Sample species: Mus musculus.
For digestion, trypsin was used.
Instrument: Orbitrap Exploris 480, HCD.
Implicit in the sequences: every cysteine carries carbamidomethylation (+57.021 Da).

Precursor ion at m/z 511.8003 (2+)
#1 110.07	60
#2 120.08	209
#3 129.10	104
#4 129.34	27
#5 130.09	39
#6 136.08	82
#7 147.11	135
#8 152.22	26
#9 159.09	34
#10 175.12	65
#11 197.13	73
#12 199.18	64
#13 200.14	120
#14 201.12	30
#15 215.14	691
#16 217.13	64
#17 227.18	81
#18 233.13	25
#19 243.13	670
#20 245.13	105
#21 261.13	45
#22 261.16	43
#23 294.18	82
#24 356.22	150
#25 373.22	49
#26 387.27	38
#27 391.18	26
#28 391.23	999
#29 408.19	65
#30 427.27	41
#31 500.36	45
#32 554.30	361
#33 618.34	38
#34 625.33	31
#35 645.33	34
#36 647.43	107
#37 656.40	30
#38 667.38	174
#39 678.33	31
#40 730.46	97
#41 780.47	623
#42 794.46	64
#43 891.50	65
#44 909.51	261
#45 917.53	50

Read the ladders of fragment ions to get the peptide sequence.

In neutral form, the 2+ precursor at m/z 511.8003 has a mass of 1021.586 Da.

From the C-terminus, the y series, with water plus one proton (19.018) as its origin:
y1 147.11: +128.09 = K
y2 294.18: +147.07 = F
y3 391.23: +97.05 = P
y4 554.30: +163.07 = Y
y5 667.38: +113.08 = L/I
y6 780.47: +113.09 = L/I
y7 909.51: +129.04 = E
Subtracting the last y ion from MH+: 113.08 = L/I

The b ladder begins at 1.007 (a proton) and is read from the N-terminus:
b2 243.13: +242.12 = a mass that would fit E + L/I, or K + N
b3 356.22: +113.09 = L/I

The peptide in the match is LELLYPFK, at 1021.585 Da by calculation. The mass differences alone cannot distinguish L from I.

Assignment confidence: 0.99
Peak labels: 147.11 (y1) | 294.18 (y2) | 391.23 (y3) | 554.30 (y4) | 667.38 (y5) | 780.47 (y6) | 909.51 (y7) | 243.13 (b2) | 356.22 (b3) | 129.10 (y1-H2O) | 130.09 (y1-NH3) | 373.22 (y3-H2O) | 891.50 (y7-H2O) | 215.14 (a2) | 199.18 (LL-CO internal) | 217.13 (PF-CO internal) | 227.18 (LL internal) | 245.13 (PF internal) | 408.19 (YPF internal) | 120.08 (imm(F)) | 136.08 (imm(Y))